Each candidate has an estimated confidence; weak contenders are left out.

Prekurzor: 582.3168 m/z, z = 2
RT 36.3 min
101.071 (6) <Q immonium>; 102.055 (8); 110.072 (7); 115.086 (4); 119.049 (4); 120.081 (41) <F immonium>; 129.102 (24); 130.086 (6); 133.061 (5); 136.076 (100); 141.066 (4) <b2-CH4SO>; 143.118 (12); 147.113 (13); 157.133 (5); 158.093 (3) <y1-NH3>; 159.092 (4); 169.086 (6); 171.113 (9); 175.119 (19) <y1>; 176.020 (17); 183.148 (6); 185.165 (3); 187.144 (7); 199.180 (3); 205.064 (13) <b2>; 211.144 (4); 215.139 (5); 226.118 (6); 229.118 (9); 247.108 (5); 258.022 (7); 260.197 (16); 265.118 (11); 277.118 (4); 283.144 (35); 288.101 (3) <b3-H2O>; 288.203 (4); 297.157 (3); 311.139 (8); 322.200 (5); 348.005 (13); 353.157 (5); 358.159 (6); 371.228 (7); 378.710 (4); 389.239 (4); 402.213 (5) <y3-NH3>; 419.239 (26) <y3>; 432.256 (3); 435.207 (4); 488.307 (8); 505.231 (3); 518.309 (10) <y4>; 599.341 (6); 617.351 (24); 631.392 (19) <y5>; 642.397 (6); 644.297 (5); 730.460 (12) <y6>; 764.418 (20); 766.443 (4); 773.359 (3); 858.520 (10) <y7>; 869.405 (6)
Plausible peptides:
#1 M(ox)GTQVLVPFR - very strong
PTMs: oxidation on M1
Calculated monoisotopic mass: 1162.6169 Da
Explained intensity: 25%
Bond coverage: 7 of 9
Observed mass: 1162.619 Da
Residues whose order the peaks leave open: M1-G2, P8-F9

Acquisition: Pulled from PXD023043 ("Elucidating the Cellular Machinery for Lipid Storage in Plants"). The sample derives from Nicotiana benthamiana. Conditions of this sample: material: leaf GFP affinity capture eluate; extract: GFP-Trap pull-down, in-gel trypsin digest. Proteins were subjected to digestion with trypsin. Spectrometer: Q Exactive.